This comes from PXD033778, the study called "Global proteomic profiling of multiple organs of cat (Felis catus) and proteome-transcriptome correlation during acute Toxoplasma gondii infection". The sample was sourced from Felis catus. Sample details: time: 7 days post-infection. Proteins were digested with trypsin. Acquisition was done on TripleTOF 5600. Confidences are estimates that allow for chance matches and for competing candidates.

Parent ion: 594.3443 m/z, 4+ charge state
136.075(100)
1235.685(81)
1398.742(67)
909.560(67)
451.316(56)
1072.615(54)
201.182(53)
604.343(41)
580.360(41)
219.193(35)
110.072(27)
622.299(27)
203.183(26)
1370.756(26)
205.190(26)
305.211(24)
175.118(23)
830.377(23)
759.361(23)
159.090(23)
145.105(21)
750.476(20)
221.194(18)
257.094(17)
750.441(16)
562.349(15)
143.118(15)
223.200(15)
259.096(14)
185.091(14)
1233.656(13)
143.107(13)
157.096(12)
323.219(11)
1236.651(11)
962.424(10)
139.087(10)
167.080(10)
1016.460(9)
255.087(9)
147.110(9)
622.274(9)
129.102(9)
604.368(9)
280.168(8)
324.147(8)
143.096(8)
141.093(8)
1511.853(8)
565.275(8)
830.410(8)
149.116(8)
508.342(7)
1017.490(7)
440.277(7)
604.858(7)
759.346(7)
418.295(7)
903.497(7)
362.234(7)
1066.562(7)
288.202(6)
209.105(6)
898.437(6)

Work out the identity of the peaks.
imm. Y (136.08), intact tag (305.21), b1 (362.23), y1 (451.32), y2-H2O (562.35), y2 (580.36), y4 (750.48), b3 (909.56), b4 (1072.62), b5 (1235.69), a6 (1370.76), b6 (1398.74), b7 (1511.85)

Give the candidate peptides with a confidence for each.
[iTRAQ8plex]-GK[iTRAQ8plex]DYYYILGIEK[iTRAQ8plex] [0.90]

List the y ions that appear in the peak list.
y1, y2 and y4.